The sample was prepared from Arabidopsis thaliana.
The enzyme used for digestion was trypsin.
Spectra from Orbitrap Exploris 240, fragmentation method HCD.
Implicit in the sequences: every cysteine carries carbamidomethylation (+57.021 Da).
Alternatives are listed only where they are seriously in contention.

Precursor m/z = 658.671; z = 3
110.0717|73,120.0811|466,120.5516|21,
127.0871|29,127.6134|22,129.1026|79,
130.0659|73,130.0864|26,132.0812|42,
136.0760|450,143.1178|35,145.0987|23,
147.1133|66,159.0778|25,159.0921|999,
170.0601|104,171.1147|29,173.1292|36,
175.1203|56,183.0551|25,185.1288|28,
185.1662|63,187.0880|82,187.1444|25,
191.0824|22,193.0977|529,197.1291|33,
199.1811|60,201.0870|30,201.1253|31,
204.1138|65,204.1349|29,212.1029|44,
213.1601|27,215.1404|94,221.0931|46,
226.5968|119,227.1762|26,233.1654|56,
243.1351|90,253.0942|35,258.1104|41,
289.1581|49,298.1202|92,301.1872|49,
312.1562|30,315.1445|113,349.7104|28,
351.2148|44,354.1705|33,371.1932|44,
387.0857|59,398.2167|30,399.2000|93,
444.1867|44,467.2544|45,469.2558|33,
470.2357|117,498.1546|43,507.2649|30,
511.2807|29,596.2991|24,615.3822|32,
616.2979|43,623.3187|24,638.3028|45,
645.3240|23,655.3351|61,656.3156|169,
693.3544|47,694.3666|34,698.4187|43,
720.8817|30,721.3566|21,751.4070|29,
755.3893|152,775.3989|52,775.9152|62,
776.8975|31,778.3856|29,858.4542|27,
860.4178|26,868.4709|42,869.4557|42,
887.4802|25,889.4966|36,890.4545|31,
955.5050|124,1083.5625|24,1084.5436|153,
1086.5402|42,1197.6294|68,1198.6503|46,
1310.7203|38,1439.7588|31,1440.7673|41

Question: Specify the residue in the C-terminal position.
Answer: Lysine, K.

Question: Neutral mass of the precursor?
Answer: 1972.991 Da, obtained as 3 × (m/z − 1.00728).

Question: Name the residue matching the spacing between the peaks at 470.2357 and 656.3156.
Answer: The gap comes to 186.0799. The residue that fits is tryptophan (W), residue mass 186.0793.

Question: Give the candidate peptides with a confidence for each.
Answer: GYWQELIESIVWAHN[Deamidated]K
Estimated confidence: very high

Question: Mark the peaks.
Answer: 159.09 is Imm-W, 193.10 is a2, 136.08 is Imm-Y, 656.32 is y5, 1084.54 is y9, 755.39 is y6, 955.51 is y8, 470.24 is y4, 315.14 is internal WQ, 215.14 is internal EL-CO, 399.20 is y3, 243.14 is internal EL, 129.10 is y1-H2O, 110.07 is Imm-H, 1197.63 is y10, 147.11 is y1, 185.17 is internal IV-CO, 199.18 is internal LI-CO, 775.40 is y13-H2O++, 221.09 is b2, 444.19 is internal WQE, 371.19 is internal QEL, 868.47 is y7, 258.11 is internal QE, 1440.77 is y12 M+1, 1310.72 is y11, 173.13 is internal SI-CO, 253.09 is internal HN[Deamidated], 469.26 is y8-H2O++, 201.13 is internal SI, 1439.76 is y12, 890.45 is b7, 213.16 is internal IV, 227.18 is internal LI, 130.09 is y1-NH3

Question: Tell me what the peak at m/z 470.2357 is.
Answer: The ion y4 accounts for m/z 470.2357: the last 4 residues (AHNK), charge 1+.

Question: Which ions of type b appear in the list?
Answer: b2 and b7.